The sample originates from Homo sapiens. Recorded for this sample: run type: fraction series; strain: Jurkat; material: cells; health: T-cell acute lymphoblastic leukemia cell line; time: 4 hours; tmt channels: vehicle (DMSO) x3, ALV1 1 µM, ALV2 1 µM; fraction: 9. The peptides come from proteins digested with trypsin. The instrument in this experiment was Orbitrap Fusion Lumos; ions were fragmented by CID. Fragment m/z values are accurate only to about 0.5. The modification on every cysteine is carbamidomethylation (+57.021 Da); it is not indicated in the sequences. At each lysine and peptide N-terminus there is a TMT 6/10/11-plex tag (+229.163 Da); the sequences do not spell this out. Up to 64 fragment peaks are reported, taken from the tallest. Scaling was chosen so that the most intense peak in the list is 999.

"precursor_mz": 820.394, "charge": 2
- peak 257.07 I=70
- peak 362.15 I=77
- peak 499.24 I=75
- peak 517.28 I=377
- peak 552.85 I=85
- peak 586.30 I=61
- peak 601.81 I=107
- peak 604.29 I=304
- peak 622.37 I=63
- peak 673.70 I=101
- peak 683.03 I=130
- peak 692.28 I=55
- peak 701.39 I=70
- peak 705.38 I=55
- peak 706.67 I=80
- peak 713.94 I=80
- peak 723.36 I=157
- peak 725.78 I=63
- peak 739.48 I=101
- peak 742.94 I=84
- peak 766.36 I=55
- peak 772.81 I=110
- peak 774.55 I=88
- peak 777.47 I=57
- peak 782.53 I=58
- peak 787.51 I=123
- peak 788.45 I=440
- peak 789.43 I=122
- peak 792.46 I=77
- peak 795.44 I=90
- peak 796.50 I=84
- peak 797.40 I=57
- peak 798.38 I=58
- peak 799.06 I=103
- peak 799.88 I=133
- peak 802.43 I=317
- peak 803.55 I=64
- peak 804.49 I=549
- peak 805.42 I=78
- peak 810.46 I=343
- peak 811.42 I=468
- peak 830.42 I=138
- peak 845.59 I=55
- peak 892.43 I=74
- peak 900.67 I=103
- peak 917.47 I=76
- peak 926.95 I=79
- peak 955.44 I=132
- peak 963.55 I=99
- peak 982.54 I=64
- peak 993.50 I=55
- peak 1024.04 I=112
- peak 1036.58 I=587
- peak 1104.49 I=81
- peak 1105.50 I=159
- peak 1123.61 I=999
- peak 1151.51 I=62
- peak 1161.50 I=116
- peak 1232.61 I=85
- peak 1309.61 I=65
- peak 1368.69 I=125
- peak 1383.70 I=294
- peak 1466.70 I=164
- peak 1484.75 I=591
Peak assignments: 1123.61 b9, 1484.75 b12, 1036.58 b8, 811.42 precursor-H2O++, 517.28 y4, 810.46 b6, 604.29 y5, 1383.70 b11, 1466.70 b12-H2O, 1105.50 y10, 723.36 b5, 830.42 y7, 792.46 b6-H2O, 917.47 y8, 499.24 y4-H2O, 257.07 y2, 1309.61 y12, 622.37 b4, 586.30 y5-H2O, 782.53 a6, 705.38 b5-H2O
Peptide call: TGFSTSPESPYTH (confident)
PTMs: only the fixed ones
Theoretical neutral mass: 1638.7729 Da
Cleavages seen: 9 of 12
From protein: Protein arginine N-methyltransferase 1 (PRMT1, Q99873)
Protein's organism: Homo sapiens
Neutral mass: 1638.773 Da
Order taken from the database: G2-F3, P7-E8, P10-Y11